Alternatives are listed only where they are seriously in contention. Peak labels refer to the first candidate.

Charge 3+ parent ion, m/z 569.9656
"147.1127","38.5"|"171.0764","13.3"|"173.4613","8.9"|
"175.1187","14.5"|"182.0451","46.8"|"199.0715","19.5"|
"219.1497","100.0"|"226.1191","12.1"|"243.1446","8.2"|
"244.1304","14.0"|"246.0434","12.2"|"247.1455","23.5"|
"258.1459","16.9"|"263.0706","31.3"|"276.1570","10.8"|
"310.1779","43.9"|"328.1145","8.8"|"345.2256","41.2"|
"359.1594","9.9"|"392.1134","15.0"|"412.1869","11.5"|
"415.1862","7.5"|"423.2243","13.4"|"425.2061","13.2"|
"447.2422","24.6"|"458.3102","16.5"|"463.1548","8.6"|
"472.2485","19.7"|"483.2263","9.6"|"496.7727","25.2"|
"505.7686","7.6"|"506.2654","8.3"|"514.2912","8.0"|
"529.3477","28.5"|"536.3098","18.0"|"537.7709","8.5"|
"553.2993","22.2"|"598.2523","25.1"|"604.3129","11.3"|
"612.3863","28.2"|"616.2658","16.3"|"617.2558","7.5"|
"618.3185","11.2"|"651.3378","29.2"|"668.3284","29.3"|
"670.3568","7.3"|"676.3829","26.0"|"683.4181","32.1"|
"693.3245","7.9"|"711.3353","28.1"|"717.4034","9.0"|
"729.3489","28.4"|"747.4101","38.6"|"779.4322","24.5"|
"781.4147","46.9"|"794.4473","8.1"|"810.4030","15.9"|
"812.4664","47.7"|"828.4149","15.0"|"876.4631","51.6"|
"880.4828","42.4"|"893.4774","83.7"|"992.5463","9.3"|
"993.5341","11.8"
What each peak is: 147.1127 y1 +K; 310.1779 y2 +Y; 425.2061 y3 +D; 553.2993 y4 +K; 668.3284 y5 +D; 781.4147 y6 +L; 880.4828 y7 +V; 616.2658 b6; 729.3489 b7 +L; 828.4149 b8 +V; 412.1869 b4-H2O; 483.2263 b5-H2O; 598.2523 b6-H2O; 711.3353 b7-H2O; 810.4030 b8-H2O; 359.1594 int. DKD; 415.1862 int. DADL
Interpretation: EGKDADLVVLDKDYK
How sure: 0.99
PTMs: none; Elemental formula: C75H122N18O27; Species: Fusobacterium nucleatum
Looks chimeric with: FVNKDLFEK, charge 2, m/z 570.31; its peaks: 247.1455 b2; 276.1570 y2; 423.2243 y3; 536.3098 y4; 604.3129 b5; 651.3378 y5; 779.4322 y6; 893.4774 y7; 992.5463 y8

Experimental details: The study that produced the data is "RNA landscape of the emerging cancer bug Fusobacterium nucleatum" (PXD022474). The sample was prepared from Fusobacterium nucleatum subsp. nucleatum ATCC 23726. Sample conditions: strain: ATCC 23726. Cleavage enzyme: trypsin. Precursors were fragmented using HCD; instrument: Orbitrap Fusion.